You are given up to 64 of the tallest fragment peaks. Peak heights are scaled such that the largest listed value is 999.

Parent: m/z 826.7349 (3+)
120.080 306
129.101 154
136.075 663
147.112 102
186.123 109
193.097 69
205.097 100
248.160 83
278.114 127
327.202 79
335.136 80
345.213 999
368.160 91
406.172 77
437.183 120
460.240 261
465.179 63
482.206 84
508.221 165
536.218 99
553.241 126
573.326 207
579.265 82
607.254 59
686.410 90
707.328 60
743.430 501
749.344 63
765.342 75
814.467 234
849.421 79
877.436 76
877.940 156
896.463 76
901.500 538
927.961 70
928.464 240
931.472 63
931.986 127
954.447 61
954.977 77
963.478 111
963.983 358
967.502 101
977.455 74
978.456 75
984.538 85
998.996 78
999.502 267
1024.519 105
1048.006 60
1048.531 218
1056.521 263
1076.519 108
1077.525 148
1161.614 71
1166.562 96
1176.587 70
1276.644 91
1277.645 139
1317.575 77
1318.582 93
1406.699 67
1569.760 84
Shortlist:
1. FGYNAATGKYEDLM[Oxidation]SAGIIDPTK (very high, 99%)
Modified residues: oxidation on M14
Molecular formula: C110H168N26O37S
Error: +1.8 ppm
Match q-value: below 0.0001
Source protein: RuBisCO large subunit-binding protein subunit beta, chloroplastic (KIW84_060500, A0A9D4W1M3)
Annotation: 120.08 = imm F, 129.10 = y1-H2O, 136.08 = imm Y, 147.11 = y1, 186.12 = internal GK, 205.10 = b2, 248.16 = y2, 278.11 = internal YN, 327.20 = y3-H2O, 335.14 = internal GYN, 345.21 = y3, 368.16 = b3, 406.17 = internal GYNA, 460.24 = y4, 465.18 = b4-NH3, 482.21 = b4, 536.22 = b5-NH3, 553.24 = b5, 573.33 = y5, 607.25 = b6-NH3, 686.41 = y6, 743.43 = y7, 814.47 = y8, 877.44 = y16 2+, 877.94 = y16 2+ 13C, 901.50 = y9, 927.96 = y17 2+, 963.48 = y18 2+, 984.54 = y10-CH4SO, 999.00 = y19 2+, 1048.53 = y10, 1161.61 = y11, 1276.64 = y12, 1277.65 = y12 13C, 1317.58 = b12, 1318.58 = b12 13C

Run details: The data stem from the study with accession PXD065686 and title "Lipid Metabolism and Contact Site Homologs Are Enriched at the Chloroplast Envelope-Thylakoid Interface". Origin (species): Lathyrus oleraceus. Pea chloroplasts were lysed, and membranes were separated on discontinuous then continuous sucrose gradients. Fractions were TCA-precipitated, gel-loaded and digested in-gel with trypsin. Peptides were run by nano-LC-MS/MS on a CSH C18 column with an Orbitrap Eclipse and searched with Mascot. Sample details: material: chloroplast membrane fraction; extract: sucrose gradient membrane fraction, in-gel tryptic digest. Proteins were proteolysed with trypsin. Note that the instrument was Orbitrap Eclipse.